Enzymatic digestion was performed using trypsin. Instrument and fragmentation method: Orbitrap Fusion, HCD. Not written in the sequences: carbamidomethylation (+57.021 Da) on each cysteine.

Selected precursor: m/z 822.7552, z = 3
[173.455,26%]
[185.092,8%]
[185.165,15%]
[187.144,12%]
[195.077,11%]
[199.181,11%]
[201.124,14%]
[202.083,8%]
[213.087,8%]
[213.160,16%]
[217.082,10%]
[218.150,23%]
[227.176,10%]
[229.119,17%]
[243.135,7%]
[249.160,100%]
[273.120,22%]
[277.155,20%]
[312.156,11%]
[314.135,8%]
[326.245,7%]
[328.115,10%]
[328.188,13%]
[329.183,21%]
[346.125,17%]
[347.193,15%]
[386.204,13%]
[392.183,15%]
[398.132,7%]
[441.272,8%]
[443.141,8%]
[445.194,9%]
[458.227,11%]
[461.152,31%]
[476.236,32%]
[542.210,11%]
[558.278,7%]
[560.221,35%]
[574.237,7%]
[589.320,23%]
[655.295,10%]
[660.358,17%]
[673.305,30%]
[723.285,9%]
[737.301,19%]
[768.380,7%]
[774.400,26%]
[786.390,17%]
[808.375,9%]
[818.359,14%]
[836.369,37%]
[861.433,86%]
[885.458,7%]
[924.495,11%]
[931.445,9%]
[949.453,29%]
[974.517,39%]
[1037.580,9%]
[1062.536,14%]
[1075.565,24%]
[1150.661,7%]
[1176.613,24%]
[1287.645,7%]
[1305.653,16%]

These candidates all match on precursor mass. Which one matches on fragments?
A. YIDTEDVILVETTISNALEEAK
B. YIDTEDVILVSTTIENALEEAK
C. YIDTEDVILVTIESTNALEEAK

Answer: A

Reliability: almost certain
Peak labels:
218.150 y2 +AK
347.193 y3 +E
476.236 y4 +E
589.320 y5 +L
660.358 y6 +A
774.400 y7 +N
861.433 y8 +S
974.517 y9 +I
1075.565 y10 +T
1176.613 y11 +T
1305.653 y12 +E
277.155 b2 +YI
392.183 b3 +D
737.301 b6 +TED
836.369 b7 +V
949.453 b8 +I
1062.536 b9 +L
201.124 y2-17
329.183 y3-18
458.227 y4-18
1287.645 y12-18
818.359 b7-18
931.445 b8-18
249.160 a2
808.375 a7
185.165 int VI-28
199.181 int IL-28
202.083 int SN
213.160 int VI
217.082 int DT
227.176 int IL
229.119 int ID
243.135 int LE
273.120 int SNA
326.245 int VIL
328.115 int DTE-18
328.188 int DVI
346.125 int DTE
386.204 int ISNA
441.272 int DVIL
445.194 int TEDV
461.152 int DTED